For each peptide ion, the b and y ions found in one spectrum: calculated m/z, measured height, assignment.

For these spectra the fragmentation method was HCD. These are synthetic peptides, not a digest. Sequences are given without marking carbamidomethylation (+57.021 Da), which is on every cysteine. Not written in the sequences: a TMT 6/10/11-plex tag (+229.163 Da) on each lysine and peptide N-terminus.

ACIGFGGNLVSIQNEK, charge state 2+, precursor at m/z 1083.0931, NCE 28
[301.207 44.0] = b1
[376.276 83.0] = y1
[461.238 62.0] = b2
[505.318 26.0] = y2
[574.322 79.0] = b3
[619.361 49.0] = y3
[631.344 37.0] = b4
[747.420 63.0] = y4
[778.412 47.0] = b5
[796.436 2.0] = y13(2+)
[835.433 21.0] = b6
[852.978 2.0] = y14(2+)
[860.504 23.0] = y5
[892.455 12.0] = b7
[932.993 7.0] = y15(2+)
[947.536 100.0] = y6
[1006.498 26.0] = b8
[1046.604 32.0] = y7
[1119.582 31.0] = b9
[1159.688 11.0] = y8
[1218.650 53.0] = b10
[1273.731 7.0] = y9
[1305.682 13.0] = b11
[1330.753 8.0] = y10
[1387.774 18.0] = y11
[1418.766 12.0] = b12
[1534.843 6.0] = y12
[1546.825 6.0] = b13
[1591.864 15.0] = y13
[1704.948 3.0] = y14
[1789.910 2.0] = b15

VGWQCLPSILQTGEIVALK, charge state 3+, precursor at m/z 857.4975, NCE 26
[329.239 2.0] = b1
[376.276 68.0] = y1
[386.260 1.0] = b2
[489.360 61.0] = y2
[560.397 80.0] = y3
[572.339 4.0] = b3
[594.363 1.0] = y9(2+)
[659.465 82.0] = y4
[700.398 10.0] = b4
[772.549 27.0] = y5
[799.490 4.0] = y13(2+)
[860.429 18.0] = b5
[901.592 12.0] = y6
[958.613 32.0] = y7
[973.513 100.0] = b6
[1059.661 23.0] = y8
[1070.565 2.0] = b7
[1157.598 15.0] = b8
[1187.720 11.0] = y9
[1270.682 46.0] = b9
[1300.804 5.0] = y10
[1383.766 40.0] = b10
[1511.824 15.0] = b11
[1597.973 2.0] = y13
[1612.872 3.0] = b12
[1798.936 3.0] = b14

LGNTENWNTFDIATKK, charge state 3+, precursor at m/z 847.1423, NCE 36
[343.254 44.4] = b1
[367.270 11.1] = y2(2+)
[376.276 100.0] = y1
[400.276 11.1] = b2
[417.794 11.1] = y3(2+)
[453.313 16.7] = y4(2+)
[509.855 100.0] = y5(2+)
[514.319 22.2] = b3
[615.366 22.2] = b4
[640.903 11.1] = y7(2+)
[691.426 5.6] = y8(2+)
[733.534 22.2] = y2
[744.409 33.3] = b5
[748.448 16.7] = y9(2+)
[834.581 27.8] = y3
[858.452 66.7] = b6
[898.509 11.1] = y11(2+)
[905.618 50.0] = y4
[1044.531 22.2] = b7
[1099.086 11.1] = y15(2+)
[1133.729 22.2] = y6
[1158.574 16.7] = b8
[1259.622 11.1] = b9
[1280.798 16.7] = y7
[1381.846 16.7] = y8
[1521.717 27.8] = b11

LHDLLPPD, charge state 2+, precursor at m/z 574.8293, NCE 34
[231.098 47.0] = y2
[328.150 100.0] = y3
[343.254 6.0] = b1
[354.716 16.0] = b4(2+)
[411.258 4.0] = b5(2+)
[459.784 1.0] = b6(2+)
[480.313 5.0] = b2
[595.340 44.0] = b3
[708.424 55.0] = b4
[821.508 46.0] = b5

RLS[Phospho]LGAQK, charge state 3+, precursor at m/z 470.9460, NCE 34
[193.639 33.0] = b1(2+)
[250.181 15.0] = b2(2+)
[252.671 10.0] = y2(2+)
[288.189 3.0] = y3(2+)
[333.681 21.0] = b3(2+)
[373.242 2.0] = y5(2+)
[376.276 100.0] = y1
[386.271 13.0] = b1
[418.733 31.0] = b5(2+)
[454.252 21.0] = b6(2+)
[499.355 2.0] = b2
[504.334 73.0] = y2
[518.281 9.0] = b7(2+)
[575.371 36.0] = y3
[632.393 53.0] = y4
[745.477 20.0] = y5

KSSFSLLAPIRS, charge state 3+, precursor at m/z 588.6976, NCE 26
[294.218 14.0] = b1(2+)
[337.734 9.0] = b2(2+)
[381.250 26.0] = b3(2+)
[454.784 30.0] = b4(2+)
[472.288 27.0] = y4
[498.300 31.0] = b5(2+)
[543.325 33.0] = y5
[554.842 66.0] = b6(2+)
[611.384 91.0] = b7(2+)
[646.903 100.0] = b8(2+)
[656.409 31.0] = y6
[751.971 6.0] = b10(2+)
[769.493 11.0] = y7
[856.525 14.0] = y8
[1003.594 6.0] = y9

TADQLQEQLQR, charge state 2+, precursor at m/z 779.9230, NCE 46
[175.119 45.0] = y1
[303.178 9.0] = y2
[331.218 25.0] = b1
[402.255 16.0] = b2
[416.262 6.0] = y3
[517.282 100.0] = b3
[544.320 13.0] = y4
[645.341 70.0] = b4
[673.363 4.0] = y5
[758.425 21.0] = b5
[801.421 3.0] = y6
[886.483 9.0] = b6
[914.505 3.0] = y7
[1015.526 3.0] = b7
[1042.564 8.0] = y8

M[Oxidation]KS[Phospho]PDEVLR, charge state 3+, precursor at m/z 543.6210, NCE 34
[175.119 64.0] = y1
[288.203 7.0] = y2
[364.701 1.0] = y6(2+)
[367.735 9.0] = b2(2+)
[377.206 4.0] = b1
[387.271 21.0] = y3
[451.235 12.0] = b3(2+)
[516.314 79.0] = y4
[557.274 16.0] = b5(2+)
[621.796 11.0] = b6(2+)
[626.829 6.0] = y8(2+)
[631.341 6.0] = y5
[671.330 10.0] = b7(2+)
[727.872 4.0] = b8(2+)
[728.394 100.0] = y6

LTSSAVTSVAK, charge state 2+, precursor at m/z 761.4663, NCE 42
[343.254 77.0] = b1
[376.276 100.0] = y1
[444.302 49.0] = b2
[447.313 72.0] = y2
[531.334 33.0] = b3
[546.381 28.0] = y3
[618.366 82.0] = b4
[633.413 40.0] = y4
[689.403 90.0] = b5
[734.461 45.0] = y5
[788.472 59.0] = b6
[833.529 14.0] = y6
[889.519 28.0] = b7
[904.567 11.0] = y7
[976.551 25.0] = b8
[1078.631 11.0] = y9

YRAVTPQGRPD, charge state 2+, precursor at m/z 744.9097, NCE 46
[231.098 100.0] = y2
[393.234 30.5] = b1
[444.220 15.8] = y4
[523.303 15.8] = b7(2+)
[549.335 24.2] = b2
[620.372 13.7] = b3
[629.865 7.4] = b9(2+)
[669.331 29.5] = y6
[719.440 9.5] = b4
[770.379 9.5] = y7
[820.488 12.6] = b5
[869.448 11.6] = y8
[917.541 8.4] = b6
[940.485 24.2] = y9
[1045.599 10.5] = b7
[1102.621 29.5] = b8

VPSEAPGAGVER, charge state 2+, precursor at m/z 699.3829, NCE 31
[175.119 4.0] = y1
[329.239 43.0] = b1
[535.267 2.0] = y11(2+)
[642.366 5.0] = b4
[685.363 6.0] = y7
[713.403 7.0] = b5
[756.400 9.0] = y8
[885.442 1.0] = y9
[938.514 1.0] = b8
[972.474 3.0] = y10
[995.536 3.0] = b9
[1069.527 100.0] = y11
[1094.604 2.0] = b10
[1223.647 5.0] = b11

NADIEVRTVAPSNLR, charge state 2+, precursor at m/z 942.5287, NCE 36
[175.119 49.0] = y1
[288.203 5.0] = y2
[344.213 15.0] = b1
[415.250 11.0] = b2
[530.277 62.0] = b3
[556.830 38.0] = y10(2+)
[586.331 15.0] = y5
[643.361 17.0] = b4
[677.894 100.0] = y12(2+)
[735.407 7.0] = y13(2+)
[756.436 9.0] = y7
[772.404 36.0] = b5
[798.931 14.0] = b13(2+)
[855.473 19.0] = b14(2+)
[857.484 16.0] = y8
[871.472 8.0] = b6
[1112.653 7.0] = y10

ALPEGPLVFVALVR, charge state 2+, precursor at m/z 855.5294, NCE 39
[175.119 23.0] = y1
[301.207 100.0] = b1
[414.291 72.0] = b2
[458.309 3.0] = y4
[557.377 4.0] = y5
[640.387 8.0] = b4
[648.887 3.0] = y12(2+)
[697.408 13.0] = b5
[704.445 7.0] = y6
[705.429 3.0] = y13(2+)
[803.514 3.0] = y7
[907.545 12.0] = b7
[1006.613 7.0] = b8
[1013.651 7.0] = y9
[1070.672 24.0] = y10
[1153.682 5.0] = b9
[1199.715 6.0] = y11
[1296.767 75.0] = y12
[1409.851 14.0] = y13

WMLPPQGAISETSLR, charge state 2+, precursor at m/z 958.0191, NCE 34
[175.119 10.0] = y1
[288.203 1.0] = y2
[375.235 2.0] = y3
[416.250 43.0] = b1
[476.283 11.0] = y4
[547.290 96.0] = b2
[579.809 4.0] = y11(2+)
[605.325 1.0] = y5
[628.336 26.0] = y12(2+)
[660.374 100.0] = b3
[692.357 3.0] = y6
[757.427 4.0] = b4
[805.441 1.0] = y7
[876.479 2.0] = y8
[933.500 5.0] = y9
[982.538 2.0] = b6
[1061.559 2.0] = y10
[1110.597 3.0] = b8
[1158.611 10.0] = y11
[1223.681 1.0] = b9
[1255.664 73.0] = y12
[1368.748 9.0] = y13
[1499.789 7.0] = y14